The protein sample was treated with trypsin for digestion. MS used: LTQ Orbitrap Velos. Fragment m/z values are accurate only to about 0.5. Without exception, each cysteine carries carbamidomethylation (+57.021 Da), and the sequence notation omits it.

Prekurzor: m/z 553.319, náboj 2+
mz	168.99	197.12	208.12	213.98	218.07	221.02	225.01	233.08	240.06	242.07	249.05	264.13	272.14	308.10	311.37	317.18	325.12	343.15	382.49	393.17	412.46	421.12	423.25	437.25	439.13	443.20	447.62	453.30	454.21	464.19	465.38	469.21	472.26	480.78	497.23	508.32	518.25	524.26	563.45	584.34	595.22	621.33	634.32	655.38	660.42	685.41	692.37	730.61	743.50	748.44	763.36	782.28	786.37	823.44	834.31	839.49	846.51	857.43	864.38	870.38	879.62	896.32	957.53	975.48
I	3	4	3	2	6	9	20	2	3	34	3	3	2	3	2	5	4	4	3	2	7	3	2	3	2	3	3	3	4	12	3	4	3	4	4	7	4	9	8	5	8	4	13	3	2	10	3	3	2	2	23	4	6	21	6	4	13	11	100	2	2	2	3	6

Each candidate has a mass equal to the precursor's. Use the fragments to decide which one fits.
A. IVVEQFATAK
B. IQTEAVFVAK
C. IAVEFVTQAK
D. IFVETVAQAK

Answer: B (IQTEAVFVAK). b and y ions that find a matching peak: 3 for A, 12 for B, 3 for C and 3 for D.

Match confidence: 99%
Peaks accounted for: y2 (218.07), b2-NH3 (225.01), b2 (242.07), y3 (317.18), b3-H2O (325.12), b3 (343.15), b4-H2O (454.21), y4 (464.19), y4 M+1 (465.38), b4 (472.26), y6 (634.32), y7 (763.36), y8 (864.38), b8-H2O (870.38), y9-NH3 (975.48)